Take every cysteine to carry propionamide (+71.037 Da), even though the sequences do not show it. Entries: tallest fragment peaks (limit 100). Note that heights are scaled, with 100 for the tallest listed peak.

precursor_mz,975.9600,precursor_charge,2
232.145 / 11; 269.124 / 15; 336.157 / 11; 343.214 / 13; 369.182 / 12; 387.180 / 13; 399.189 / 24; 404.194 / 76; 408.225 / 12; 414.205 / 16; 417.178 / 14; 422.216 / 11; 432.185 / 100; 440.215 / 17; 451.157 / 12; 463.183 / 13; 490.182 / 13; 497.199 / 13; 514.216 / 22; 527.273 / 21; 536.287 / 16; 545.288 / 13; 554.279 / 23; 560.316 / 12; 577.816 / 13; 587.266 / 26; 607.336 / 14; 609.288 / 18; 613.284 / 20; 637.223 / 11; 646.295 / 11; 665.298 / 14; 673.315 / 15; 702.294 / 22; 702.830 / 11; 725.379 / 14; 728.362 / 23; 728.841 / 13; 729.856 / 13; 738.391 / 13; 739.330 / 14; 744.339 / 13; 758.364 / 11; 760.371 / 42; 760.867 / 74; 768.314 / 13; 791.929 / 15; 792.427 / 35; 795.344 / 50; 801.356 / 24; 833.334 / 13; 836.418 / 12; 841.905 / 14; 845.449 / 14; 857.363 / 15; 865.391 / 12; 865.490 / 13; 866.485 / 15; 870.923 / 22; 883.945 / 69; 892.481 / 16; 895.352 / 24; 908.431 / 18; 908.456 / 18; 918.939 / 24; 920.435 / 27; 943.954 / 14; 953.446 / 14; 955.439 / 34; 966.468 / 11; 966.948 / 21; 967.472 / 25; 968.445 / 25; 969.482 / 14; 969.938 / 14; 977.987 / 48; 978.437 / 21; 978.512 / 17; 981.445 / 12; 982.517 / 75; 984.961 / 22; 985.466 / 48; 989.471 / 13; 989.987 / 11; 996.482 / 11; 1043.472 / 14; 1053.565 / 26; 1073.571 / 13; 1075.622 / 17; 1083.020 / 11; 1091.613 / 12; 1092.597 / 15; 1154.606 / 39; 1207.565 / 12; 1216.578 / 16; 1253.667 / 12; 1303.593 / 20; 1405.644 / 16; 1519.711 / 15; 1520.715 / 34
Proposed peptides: {"NPGYPQSEGLLGECM(ox)IR": "90%"}
PTMs: oxidation on M15 | Elemental formula: C82H131N23O28S2 | Calculated monoisotopic mass: 1949.8975 Da | Mass error: +4.1 ppm | Bonds covered: 7 of 16 | Protein: Endophilin-A2 (SH3GL1, Q99961) | Location: 83-99
Annotated peaks: 432.185 [b4] | 404.194 [a4] | 760.867 [y13(2+)+i] | 795.344 [y6] | 760.371 [y13(2+)] | 918.939 [y16(2+)] | 728.362 [y13-CH4SO(2+)] | 966.948 [precursor-H2O(2+)] | 609.288 [y4] | 908.431 [y7] | 1405.644 [y12-NH3] | 1519.711 [y13] | 269.124 [b3] | 1043.472 [b10] | 943.954 [precursor-CH4SO(2+)] | 841.905 [y14(2+)] | 545.288 [y4-CH4SO] | 744.339 [b7] | 1207.565 [y10] | 702.830 [y12-H2O(2+)]

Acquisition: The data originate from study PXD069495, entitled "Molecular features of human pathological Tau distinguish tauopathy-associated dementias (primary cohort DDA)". Derived from Homo sapiens. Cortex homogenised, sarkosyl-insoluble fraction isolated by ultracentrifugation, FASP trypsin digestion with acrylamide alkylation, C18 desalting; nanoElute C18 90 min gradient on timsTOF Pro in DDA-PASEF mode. Recorded for this sample: material: cerebral cortex; clinical group: Alzheimer disease; extract: sarkosyl-insoluble fraction. Digested with trypsin. MS instrument: timsTOF Pro.